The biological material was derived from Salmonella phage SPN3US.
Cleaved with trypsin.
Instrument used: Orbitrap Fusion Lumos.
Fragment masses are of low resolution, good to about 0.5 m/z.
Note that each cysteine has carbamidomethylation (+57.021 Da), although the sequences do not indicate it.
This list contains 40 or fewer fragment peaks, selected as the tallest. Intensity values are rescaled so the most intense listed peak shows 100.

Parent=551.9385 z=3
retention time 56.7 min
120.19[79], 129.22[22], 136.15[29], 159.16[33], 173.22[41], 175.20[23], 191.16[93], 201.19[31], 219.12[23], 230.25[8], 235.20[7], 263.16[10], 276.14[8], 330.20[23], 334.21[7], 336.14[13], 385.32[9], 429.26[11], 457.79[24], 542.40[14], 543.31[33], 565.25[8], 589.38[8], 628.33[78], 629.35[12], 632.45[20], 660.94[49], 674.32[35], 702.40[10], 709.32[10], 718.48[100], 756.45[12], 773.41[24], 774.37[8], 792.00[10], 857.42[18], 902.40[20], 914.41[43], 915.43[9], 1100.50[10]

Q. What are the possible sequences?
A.
#1 AFDGYWGTKPQIDR | 0.99

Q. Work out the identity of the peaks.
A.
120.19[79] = F immonium, 129.22[22] = unassigned, 136.15[29] = Y immonium, 159.16[33] = W immonium, 173.22[41] = unassigned, 175.20[23] = y1, 191.16[93] = a2, 201.19[31] = b2-H2O, 219.12[23] = b2, 230.25[8] = unassigned, 235.20[7] = unassigned, 263.16[10] = unassigned, 276.14[8] = unassigned, 330.20[23] = unassigned, 334.21[7] = b3, 336.14[13] = unassigned, 385.32[9] = unassigned, 429.26[11] = y7²⁺, 457.79[24] = y8²⁺, 542.40[14] = unassigned, 543.31[33] = unassigned, 565.25[8] = unassigned, 589.38[8] = unassigned, 628.33[78] = y5, 629.35[12] = y5 isotope, 632.45[20] = y10²⁺, 660.94[49] = y11²⁺, 674.32[35] = b12-H2O²⁺ or b12-NH3²⁺, 702.40[10] = unassigned, 709.32[10] = y12-H2O²⁺, 718.48[100] = y12²⁺, 756.45[12] = y6, 773.41[24] = unassigned, 774.37[8] = unassigned, 792.00[10] = y13²⁺, 857.42[18] = y7, 902.40[20] = unassigned, 914.41[43] = y8, 915.43[9] = y8 isotope, 1100.50[10] = y9

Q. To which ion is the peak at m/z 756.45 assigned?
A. The ion y6 accounts for m/z 756.45: the last 6 residues (KPQIDR), charge 1+.

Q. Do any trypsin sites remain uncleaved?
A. None present.